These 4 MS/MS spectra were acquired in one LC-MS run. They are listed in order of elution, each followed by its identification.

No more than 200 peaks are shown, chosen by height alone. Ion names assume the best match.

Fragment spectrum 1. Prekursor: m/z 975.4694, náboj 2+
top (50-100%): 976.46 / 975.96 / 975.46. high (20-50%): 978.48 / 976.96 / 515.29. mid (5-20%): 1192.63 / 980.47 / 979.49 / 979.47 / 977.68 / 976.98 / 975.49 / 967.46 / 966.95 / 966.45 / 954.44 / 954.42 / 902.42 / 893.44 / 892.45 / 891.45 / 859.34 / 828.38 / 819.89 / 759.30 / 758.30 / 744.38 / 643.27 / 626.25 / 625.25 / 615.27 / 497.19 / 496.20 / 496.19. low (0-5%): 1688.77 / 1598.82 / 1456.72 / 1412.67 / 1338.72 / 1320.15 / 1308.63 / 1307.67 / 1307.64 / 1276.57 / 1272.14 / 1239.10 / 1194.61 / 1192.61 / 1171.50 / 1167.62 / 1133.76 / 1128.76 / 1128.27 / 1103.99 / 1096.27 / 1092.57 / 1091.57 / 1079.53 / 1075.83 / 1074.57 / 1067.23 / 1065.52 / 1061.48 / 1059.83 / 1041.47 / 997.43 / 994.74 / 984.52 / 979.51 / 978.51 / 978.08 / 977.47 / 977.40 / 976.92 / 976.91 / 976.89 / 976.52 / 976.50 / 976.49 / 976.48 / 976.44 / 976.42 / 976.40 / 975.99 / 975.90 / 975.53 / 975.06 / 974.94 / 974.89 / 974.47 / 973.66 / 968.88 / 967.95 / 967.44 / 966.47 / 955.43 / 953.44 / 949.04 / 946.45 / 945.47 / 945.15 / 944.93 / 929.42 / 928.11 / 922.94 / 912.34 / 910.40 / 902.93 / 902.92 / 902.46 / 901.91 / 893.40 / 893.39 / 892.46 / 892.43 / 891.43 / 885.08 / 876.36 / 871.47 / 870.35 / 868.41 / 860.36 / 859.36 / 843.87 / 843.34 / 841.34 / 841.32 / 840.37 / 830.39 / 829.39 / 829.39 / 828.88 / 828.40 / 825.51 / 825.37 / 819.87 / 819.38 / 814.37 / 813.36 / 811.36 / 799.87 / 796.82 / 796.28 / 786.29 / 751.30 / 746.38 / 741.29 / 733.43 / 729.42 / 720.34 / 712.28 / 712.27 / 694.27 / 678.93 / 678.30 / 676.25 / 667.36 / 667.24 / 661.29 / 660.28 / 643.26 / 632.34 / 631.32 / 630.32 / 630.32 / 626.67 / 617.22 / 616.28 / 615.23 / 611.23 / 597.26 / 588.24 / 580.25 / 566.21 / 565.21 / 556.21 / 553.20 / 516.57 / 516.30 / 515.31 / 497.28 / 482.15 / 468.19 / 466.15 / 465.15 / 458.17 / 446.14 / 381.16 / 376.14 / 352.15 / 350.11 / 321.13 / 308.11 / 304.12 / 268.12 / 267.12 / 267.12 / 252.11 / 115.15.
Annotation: y5 at 515.29; y6 +D at 630.32; y7 +N at 744.38; y8 +F at 891.45; y9 +S at 978.48; y10 +L at 1091.57; y11 +T at 1192.63; y12 +D at 1307.67; y15 +GSF at 1598.82; y15²⁺ at 799.87; y16²⁺ +G at 828.38; b3 +FFG at 352.15; b5 +GS at 496.19; b6 +F at 643.27; b7 +D at 758.30; b8 +T at 859.34; y10-NH3 at 1074.57; b6-H2O at 625.25; b8-H2O at 841.34; b9-H2O at 954.42; b10-H2O at 1041.47; a2 at 267.12; a4 at 381.16; a5 at 468.19; a6 at 615.27; prec-H2O²⁺ at 966.45; y8 isotope at 892.43
Peptide call: FFGGSFDTLSFNDPATVK 99%
Modified residues: none | Backbone bonds with an ion: 11 of 17 | Source protein: Photosystem II CP47 reaction center protein (psbB, P14813) | Observed mass: 1948.924 Da

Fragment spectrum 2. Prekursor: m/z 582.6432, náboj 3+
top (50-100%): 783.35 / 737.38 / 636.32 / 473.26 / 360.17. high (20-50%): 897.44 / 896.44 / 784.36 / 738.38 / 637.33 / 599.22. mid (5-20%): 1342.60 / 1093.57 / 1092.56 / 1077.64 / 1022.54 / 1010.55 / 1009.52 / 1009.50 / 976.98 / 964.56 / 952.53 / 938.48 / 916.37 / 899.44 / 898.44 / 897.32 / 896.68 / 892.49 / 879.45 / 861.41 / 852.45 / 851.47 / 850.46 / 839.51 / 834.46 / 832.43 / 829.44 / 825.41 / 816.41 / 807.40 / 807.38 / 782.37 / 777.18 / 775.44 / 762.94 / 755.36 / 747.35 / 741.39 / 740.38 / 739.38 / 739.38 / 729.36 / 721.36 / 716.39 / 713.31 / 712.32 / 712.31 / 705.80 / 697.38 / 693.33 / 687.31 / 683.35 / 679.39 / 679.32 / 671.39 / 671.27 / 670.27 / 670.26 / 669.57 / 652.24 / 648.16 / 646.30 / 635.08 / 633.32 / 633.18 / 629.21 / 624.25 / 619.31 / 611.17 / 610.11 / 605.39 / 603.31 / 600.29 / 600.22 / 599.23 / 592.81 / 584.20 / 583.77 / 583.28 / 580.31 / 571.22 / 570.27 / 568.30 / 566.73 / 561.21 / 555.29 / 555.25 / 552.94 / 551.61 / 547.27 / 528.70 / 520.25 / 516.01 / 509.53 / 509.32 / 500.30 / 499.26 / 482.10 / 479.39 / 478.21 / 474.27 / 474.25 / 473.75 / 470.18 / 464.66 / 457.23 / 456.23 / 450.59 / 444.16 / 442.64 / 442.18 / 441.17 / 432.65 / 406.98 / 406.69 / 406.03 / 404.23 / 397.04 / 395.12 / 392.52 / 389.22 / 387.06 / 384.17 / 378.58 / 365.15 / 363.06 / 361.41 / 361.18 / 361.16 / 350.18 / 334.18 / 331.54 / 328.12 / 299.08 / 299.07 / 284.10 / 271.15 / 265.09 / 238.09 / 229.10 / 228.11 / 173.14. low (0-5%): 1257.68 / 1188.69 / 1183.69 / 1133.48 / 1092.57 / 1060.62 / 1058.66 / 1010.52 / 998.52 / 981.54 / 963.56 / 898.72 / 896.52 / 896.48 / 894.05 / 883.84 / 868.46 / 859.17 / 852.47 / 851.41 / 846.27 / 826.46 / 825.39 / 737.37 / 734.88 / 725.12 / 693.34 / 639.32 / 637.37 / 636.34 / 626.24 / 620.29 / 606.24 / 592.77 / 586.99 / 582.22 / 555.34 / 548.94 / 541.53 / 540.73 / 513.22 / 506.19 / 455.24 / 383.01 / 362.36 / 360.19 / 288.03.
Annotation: y4 at 360.17; y5 +I at 473.26; y6 +Y at 636.32; y7 +T at 737.38; y8 +L at 850.46; y9 +L at 963.56; b6 at 670.26; b7 +L at 783.35; b8 +L at 896.44; b9 +L at 1009.52; y2-NH3 at 229.10; b10-H2O at 1092.56; a7 at 755.36; y7 isotope at 738.38; b7 isotope at 784.36; y8 isotope at 851.41; b9 isotope at 1010.52
Peptide call: APEGWELLLTYIGGAR 90%
Modified residues: none | Backbone bonds with an ion: 7 of 15 | Source protein: Protoporphyrinogen oxidase (F5BT24) | Observed mass: 1744.908 Da

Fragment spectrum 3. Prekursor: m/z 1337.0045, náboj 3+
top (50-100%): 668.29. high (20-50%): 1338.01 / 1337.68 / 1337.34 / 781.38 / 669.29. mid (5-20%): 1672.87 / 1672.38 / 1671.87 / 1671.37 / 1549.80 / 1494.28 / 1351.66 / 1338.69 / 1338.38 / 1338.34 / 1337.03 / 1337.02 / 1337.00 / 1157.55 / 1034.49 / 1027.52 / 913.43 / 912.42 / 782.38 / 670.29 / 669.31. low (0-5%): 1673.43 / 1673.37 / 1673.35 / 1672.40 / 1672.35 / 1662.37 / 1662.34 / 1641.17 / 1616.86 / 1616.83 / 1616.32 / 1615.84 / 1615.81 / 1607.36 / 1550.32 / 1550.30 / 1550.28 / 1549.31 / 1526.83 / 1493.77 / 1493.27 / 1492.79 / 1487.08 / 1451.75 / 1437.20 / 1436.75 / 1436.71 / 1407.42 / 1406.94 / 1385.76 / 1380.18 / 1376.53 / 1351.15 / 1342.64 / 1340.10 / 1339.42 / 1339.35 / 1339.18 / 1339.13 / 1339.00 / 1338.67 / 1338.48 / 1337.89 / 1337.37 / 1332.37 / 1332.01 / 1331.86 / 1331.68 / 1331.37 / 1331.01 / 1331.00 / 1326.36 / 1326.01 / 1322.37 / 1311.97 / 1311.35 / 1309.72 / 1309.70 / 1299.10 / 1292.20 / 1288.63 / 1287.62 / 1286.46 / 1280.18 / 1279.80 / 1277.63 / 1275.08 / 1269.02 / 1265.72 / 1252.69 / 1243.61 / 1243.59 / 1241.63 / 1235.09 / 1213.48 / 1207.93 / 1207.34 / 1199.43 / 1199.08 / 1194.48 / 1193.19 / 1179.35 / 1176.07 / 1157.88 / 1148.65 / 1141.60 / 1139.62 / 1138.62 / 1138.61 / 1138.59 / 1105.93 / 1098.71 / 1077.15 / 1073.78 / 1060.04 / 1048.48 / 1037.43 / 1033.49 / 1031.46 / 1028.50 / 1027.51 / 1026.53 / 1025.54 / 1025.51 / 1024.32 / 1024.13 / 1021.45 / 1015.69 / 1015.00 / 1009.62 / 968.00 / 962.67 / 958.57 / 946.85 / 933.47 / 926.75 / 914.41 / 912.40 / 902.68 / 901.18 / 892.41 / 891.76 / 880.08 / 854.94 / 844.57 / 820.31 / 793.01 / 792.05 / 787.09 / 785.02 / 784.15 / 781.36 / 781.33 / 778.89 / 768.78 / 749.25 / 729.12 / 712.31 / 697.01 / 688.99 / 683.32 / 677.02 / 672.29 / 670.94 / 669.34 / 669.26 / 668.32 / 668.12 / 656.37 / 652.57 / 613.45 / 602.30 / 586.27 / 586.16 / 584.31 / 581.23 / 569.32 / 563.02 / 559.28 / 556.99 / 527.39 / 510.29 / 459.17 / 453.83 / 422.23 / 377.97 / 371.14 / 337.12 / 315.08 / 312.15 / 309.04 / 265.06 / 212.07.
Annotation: y5 at 668.29; y6 +I at 781.38; y7 +M at 912.42; y8 +L at 1025.51; y9 +L at 1138.59; y12 +QGL at 1436.75; b8 at 820.31; b35²⁺ at 1671.37; y6 isotope at 782.38; y7 isotope at 913.43
Peptide call: EM(+15.99)QSEAGAAGALHGALAAGAIATTFTASQGLLLMIPNM(+15.99)YK 90%
Modified residues: oxidation on M2 and oxidation on M38 | Backbone bonds with an ion: 7 of 39 | Source protein: Pyruvate dehydrogenase [NADP(+)], mitochondrial (PNO, Q94IN5) | Observed mass: 4007.992 Da

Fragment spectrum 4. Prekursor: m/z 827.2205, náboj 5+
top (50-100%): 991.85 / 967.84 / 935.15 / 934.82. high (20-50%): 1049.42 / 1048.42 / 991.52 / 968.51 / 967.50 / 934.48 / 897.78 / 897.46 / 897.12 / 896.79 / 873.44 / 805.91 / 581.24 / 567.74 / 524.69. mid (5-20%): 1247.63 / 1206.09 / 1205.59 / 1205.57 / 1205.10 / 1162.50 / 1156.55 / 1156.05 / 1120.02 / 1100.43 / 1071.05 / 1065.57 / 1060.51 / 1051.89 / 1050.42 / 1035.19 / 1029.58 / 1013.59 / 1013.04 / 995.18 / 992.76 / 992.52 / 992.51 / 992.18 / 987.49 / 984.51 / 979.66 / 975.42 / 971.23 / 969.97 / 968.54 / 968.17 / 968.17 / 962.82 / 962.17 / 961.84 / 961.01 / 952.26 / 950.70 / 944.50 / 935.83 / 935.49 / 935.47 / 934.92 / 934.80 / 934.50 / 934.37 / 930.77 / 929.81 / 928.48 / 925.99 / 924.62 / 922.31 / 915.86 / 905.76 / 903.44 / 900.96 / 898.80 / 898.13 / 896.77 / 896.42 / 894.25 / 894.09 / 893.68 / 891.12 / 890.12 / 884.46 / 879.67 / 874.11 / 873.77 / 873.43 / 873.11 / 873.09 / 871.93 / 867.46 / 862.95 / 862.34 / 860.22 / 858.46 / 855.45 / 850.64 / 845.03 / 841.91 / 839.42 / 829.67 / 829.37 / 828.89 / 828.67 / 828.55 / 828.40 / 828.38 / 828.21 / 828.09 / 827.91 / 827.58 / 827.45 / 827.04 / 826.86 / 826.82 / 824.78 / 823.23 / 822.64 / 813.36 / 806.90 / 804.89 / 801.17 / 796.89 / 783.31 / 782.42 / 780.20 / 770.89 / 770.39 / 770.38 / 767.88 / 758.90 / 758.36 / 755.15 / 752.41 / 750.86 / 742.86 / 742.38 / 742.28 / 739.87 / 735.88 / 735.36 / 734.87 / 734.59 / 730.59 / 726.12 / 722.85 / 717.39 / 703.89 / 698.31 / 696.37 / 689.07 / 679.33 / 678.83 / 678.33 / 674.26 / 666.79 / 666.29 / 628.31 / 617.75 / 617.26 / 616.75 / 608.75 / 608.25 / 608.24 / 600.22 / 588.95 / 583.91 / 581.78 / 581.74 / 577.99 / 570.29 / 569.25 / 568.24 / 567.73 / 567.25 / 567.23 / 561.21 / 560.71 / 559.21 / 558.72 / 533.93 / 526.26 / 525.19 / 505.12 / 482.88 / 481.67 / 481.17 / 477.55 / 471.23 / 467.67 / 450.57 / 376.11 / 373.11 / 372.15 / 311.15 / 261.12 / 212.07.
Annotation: y6 at 696.37; y24³⁺ at 873.44; y25³⁺ +A at 896.79; y26³⁺ +I at 934.82; y27³⁺ +V at 967.84; y28³⁺ +A at 991.52; b8 at 934.48; b9 +N at 1048.42; b20²⁺ at 1120.02; b9 isotope at 1049.42
Peptide call: WDAHYGFGNIAVIATNIEHEAVLAAITDSAWVARAHNK 98%
Modified residues: none | Backbone bonds with an ion: 9 of 37 | Source protein: Ubiquinol-cytochrome-c reductase complex core protein 2, mitochondrial (P43265) | Observed mass: 4131.066 Da

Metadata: Sample from Euglena gracilis. Recorded for this sample: strain: NIES-48; material: cells; treatment: anaerobic (sealed, dark, no shaking, 2 days); medium: nitrogen-free modified Cramer-Myers medium pH 3.5; extract: K-epsilon-GG ubiquitin remnant peptide enrichment; method: timsTOF HT, 60 min gradient, DDA. Cleaved with trypsin. MS2 resolution: low (0.5 m/z tolerance).